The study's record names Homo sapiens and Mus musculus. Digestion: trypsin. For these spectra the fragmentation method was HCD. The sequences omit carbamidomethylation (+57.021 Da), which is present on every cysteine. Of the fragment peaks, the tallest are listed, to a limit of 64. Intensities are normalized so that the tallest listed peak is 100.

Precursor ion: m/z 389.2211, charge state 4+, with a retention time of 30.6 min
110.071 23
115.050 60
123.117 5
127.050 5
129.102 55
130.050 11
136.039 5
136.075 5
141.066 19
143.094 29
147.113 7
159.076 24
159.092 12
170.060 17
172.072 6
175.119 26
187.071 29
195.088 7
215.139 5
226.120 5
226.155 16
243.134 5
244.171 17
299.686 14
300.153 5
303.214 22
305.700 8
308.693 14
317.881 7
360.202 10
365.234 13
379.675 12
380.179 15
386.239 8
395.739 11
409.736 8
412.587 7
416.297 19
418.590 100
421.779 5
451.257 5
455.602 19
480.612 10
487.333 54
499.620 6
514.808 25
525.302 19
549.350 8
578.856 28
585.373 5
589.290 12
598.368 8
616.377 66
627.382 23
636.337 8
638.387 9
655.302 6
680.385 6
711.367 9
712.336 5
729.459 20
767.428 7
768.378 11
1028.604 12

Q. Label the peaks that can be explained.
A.
y1 +R: 175.119
y2 +K: 303.214
y3 +I: 416.297
y4 +A: 487.333
y4++: 244.171
y5 +E: 616.377
y5++: 308.693
y6 +L: 729.459
y6++: 365.234
y7++ +L: 421.779
y9 +GE: 1028.604
y9++: 514.808
y10++ +K: 578.856
y10+++: 386.239
y11++ +P: 627.382
y11+++: 418.590
y13+++ +GE: 480.612
y14+++ +G: 499.620
b2 +GG: 115.050
b3 +G: 172.072
y5-H2O: 598.368
y5-H2O++: 299.686
internal-GE-CO: 159.076
internal-GE: 187.071
internal-EL-CO: 215.139
internal-PK: 226.155
internal-EL: 243.134
internal-GEL: 300.153
internal-PKGEL: 525.302
internal-PKGELL: 638.387

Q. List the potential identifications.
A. GGGEPKGELLEAIKR
Confidence: 99%

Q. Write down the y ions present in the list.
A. y1, y2, y3, y4, y5, y6, y7, y9, y10, y11, y13 and y14.

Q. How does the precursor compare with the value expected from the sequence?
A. The error is -1.3 ppm relative to the theoretical m/z of 389.2216.

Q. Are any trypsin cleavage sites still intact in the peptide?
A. Total missed: 2 (after K6 and K14).